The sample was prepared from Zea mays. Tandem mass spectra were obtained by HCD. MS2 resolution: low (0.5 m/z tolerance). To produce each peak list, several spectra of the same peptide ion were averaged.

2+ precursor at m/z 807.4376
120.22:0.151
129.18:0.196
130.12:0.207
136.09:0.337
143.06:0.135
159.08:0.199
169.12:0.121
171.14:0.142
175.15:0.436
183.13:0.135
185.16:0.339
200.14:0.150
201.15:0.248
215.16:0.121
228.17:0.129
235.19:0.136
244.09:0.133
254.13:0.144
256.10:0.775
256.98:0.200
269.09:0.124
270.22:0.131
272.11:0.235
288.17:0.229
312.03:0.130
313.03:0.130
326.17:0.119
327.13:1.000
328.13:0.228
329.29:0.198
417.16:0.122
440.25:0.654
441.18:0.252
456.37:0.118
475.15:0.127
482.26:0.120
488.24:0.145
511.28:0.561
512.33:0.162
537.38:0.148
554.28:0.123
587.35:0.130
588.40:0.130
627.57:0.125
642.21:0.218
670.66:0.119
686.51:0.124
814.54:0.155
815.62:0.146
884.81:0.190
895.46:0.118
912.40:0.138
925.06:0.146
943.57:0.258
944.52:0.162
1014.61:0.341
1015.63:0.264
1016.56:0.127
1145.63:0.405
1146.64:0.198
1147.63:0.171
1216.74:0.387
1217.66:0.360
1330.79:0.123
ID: AAAALAMAEQVVAELR, 0.99
Modifications: none; Molecular formula: C69H120N20O22S; Intensity explained: 28%
Matched peaks: 175.15 -> y1, 288.17 -> y2, 417.16 -> y3, 488.24 -> y4, 587.35 -> y5, 686.51 -> y6, 814.54 -> y7, 943.57 -> y8, 1014.61 -> y9, 1145.63 -> y10, 1216.74 -> y11, 143.06 -> b2, 270.22 -> y2-H2O, 944.52 -> y8 13C, 1015.63 -> y9 13C, 1146.64 -> y10 13C, 1217.66 -> y11 13C